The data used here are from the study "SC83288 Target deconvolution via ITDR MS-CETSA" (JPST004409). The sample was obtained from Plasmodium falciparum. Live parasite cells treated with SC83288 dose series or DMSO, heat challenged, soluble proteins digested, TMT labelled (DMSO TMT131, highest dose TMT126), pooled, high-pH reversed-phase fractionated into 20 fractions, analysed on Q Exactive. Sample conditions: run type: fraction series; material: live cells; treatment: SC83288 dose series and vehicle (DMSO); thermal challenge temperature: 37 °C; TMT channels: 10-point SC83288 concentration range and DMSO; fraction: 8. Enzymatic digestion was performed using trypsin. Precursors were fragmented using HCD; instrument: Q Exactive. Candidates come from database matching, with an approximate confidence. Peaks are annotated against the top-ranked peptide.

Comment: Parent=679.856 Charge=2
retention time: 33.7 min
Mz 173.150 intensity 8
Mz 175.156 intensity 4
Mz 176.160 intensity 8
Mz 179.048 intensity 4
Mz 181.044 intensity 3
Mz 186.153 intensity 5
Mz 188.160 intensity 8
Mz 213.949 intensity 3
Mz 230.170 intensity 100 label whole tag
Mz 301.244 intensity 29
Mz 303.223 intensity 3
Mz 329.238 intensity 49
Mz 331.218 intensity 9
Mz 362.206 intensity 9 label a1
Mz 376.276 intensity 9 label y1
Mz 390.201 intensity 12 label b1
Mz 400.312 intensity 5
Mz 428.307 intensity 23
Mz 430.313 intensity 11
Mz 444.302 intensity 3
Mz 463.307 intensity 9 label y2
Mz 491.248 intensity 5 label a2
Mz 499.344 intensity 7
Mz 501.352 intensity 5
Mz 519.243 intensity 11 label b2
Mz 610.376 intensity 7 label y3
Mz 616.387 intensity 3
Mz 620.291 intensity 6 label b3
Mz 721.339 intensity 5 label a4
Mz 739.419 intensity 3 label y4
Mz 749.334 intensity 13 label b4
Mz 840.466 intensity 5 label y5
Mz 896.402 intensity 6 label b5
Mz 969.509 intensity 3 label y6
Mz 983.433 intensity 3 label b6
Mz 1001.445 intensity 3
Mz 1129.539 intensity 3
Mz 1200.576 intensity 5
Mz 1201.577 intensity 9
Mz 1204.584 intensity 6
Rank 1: [+229.1629]-C[+57.0215]ETEFSK[+229.1629]
Posterior probability: 0.99
Could also be: -
Mods: a TMT 6/10/11-plex tag on the N-terminus, carbamidomethylation on C1 and a TMT 6/10/11-plex tag on K7 | Theoretical neutral mass: 1357.6953 Da | Matched intensity: 49% | Cleavages seen: 6 of 6 | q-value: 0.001 | Neutral mass: 1357.697 Da | Order taken from the database: none